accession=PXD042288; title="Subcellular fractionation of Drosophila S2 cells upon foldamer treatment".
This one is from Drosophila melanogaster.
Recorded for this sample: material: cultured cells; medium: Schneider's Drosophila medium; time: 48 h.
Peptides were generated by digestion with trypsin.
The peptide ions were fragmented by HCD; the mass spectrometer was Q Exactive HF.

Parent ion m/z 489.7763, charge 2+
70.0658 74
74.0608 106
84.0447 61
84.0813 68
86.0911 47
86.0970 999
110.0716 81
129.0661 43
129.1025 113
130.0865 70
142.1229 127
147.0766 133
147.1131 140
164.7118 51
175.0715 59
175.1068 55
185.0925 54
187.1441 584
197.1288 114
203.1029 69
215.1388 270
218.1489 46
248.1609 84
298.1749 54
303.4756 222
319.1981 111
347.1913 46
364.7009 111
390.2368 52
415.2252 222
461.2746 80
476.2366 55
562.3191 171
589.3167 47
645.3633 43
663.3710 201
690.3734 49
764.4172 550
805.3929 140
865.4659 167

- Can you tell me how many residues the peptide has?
  It has 10 residues.

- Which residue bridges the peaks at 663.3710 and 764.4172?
  The gap is 101.0462, which matches threonine (T), residue mass 101.0477.

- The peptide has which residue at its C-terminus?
  K, lysine.

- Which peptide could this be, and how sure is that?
  1. ITTTTAAATK (99%)

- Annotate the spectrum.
  147.1131 y1; 248.1609 y2; 319.1981 y3; 390.2368 y4; 461.2746 y5; 562.3191 y6; 663.3710 y7; 764.4172 y8; 865.4659 y9; 215.1388 b2; 589.3167 b6; 129.1025 y1-H2O; 130.0865 y1-NH3; 645.3633 y7-H2O; 197.1288 b2-H2O; 298.1749 b3-H2O; 187.1441 a2; 175.1068 int. TT-CO; 185.0925 int. TT-H2O; 203.1029 int. TT; 74.0608 immonium T; 84.0813 immonium K-NH3; 86.0970 immonium L/I

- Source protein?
  Phosphotransferase (Hex-A, Q9W330), residues 48 to 57.

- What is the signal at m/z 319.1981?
  m/z 319.1981 is y3: the last 3 residues (ATK), charge 1+.

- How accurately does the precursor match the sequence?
  The error is -1.3 ppm relative to the theoretical m/z of 489.7769.

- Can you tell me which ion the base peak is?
  The signal at m/z 86.0970 corresponds to immonium L/I, namely the immonium ion of leucine or isoleucine.